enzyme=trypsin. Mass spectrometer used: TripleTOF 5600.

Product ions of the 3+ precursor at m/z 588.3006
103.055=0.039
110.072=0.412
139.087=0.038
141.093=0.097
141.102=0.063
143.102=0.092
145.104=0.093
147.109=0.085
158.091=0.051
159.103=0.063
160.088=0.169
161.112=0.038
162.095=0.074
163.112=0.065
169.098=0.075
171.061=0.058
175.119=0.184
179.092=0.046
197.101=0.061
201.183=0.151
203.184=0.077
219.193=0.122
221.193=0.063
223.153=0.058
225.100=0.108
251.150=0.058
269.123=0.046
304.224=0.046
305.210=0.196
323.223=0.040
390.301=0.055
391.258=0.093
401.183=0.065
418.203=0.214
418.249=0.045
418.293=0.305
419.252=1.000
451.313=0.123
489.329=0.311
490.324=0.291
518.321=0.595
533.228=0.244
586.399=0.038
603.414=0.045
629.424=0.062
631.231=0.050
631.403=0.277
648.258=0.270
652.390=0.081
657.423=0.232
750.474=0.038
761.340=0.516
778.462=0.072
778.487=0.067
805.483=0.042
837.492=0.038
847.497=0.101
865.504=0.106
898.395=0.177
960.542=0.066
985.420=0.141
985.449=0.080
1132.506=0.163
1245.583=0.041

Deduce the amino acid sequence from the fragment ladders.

Precursor m/z = 588.3006, charge = 3+, neutral mass = 1761.880 Da.

Series: y; read from: C-terminus; start: water plus a proton (19.018):
y1 175.119: +156.101 = R
y3 418.203: +243.084 = possibly D + Q, or E + N, or G + W
y4 533.228: +115.025 = D
y5 648.258: +115.030 = D
y6 761.340: +113.082 = L/I
y7 898.395: +137.055 = H
y8 985.420: +87.025 = S
y9 1132.506: +147.086 = F
y10 1245.583: +113.077 = L/I
From the final y ion to the full peptide (MH+): 517.30 = possibly N + V, after taking off the terminal +304.21

b ladder, starting at 1.007 for a proton, read from the N-terminus:
b1 419.252: +418.245 = N with the terminal +304.21
b2 518.321: +99.069 = V
b3 631.403: +113.082 = L/I
b5 865.504: +234.101 = possibly A + Y, or F + S, or H + P

That gives [iTRAQ8plex]-NVLFSHLDD<gap 243.084>R; these steps do not settle the rest. I and L are not distinguished.

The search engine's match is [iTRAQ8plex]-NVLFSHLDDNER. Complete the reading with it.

243.084: NE, 243.086 by calculation
Its calculated mass is 1761.895 Da, and the precursor gives 1761.880.

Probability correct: 99%
Interpreted peaks: [(175.119, "y1"), (418.203, "y3"), (533.228, "y4"), (648.258, "y5"), (761.340, "y6"), (898.395, "y7"), (985.420, "y8"), (1132.506, "y9"), (1245.583, "y10"), (419.252, "b1"), (518.321, "b2"), (631.403, "b3"), (865.504, "b5"), (158.091, "y1-NH3"), (401.183, "y3-NH3"), (631.231, "y5-NH3"), (847.497, "b5-H2O"), (391.258, "a1"), (490.324, "a2"), (603.414, "a3"), (223.153, "internal HL-CO"), (251.150, "internal HL"), (110.072, "immonium H"), (305.210, "cleaved tag")]